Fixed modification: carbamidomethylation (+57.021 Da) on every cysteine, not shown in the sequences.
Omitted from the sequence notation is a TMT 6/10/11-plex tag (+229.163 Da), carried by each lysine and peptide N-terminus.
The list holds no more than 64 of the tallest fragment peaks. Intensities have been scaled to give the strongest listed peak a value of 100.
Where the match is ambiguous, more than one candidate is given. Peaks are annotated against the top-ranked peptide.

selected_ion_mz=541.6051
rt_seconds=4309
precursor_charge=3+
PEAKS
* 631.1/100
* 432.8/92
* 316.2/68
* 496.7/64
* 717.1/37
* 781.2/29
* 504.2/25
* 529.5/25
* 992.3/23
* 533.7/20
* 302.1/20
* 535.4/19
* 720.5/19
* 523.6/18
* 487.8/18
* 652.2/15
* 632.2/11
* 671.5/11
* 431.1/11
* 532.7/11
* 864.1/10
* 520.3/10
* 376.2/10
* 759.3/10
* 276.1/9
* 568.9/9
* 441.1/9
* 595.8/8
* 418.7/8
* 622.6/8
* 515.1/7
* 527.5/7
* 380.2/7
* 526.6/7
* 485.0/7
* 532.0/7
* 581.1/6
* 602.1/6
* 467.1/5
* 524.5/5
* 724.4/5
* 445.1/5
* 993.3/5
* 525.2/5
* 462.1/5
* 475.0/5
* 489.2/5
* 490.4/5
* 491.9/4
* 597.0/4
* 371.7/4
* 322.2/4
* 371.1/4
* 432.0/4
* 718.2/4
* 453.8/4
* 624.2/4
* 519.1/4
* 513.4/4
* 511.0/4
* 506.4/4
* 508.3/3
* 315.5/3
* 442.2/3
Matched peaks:
316.2 y5++
322.2 y2+
380.2 y6++
432.8 b6++
487.8 b7-H2O++
496.7 b7++
511.0 y8++
515.1 b3+
535.4 parent-H2O+++
602.1 b4+
631.1 y5+
632.2 y5+ M+1
717.1 b5+
718.2 b5+ M+1
759.3 y6+
864.1 b6+
992.3 b7+
993.3 b7+ M+1
Plausible peptides:
1. DLGSDFQPPDFR 99%
Modifications: only the fixed ones; Formula: C70[13C]4H108N17[15N]O23; Intensity explained: 55%; Cleavages seen: 6 of 11; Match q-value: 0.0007; Protein's organism: Mus musculus; Order not fixed by the main ion series: D1-G3, P8-D10, F11-R12

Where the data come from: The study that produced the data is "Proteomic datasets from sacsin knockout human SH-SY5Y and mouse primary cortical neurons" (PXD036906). The analysed material came from Mus musculus. Proteolytic enzyme: trypsin. Fragmentation | CID. Fragments were measured at unit resolution, so match them within 0.5 m/z.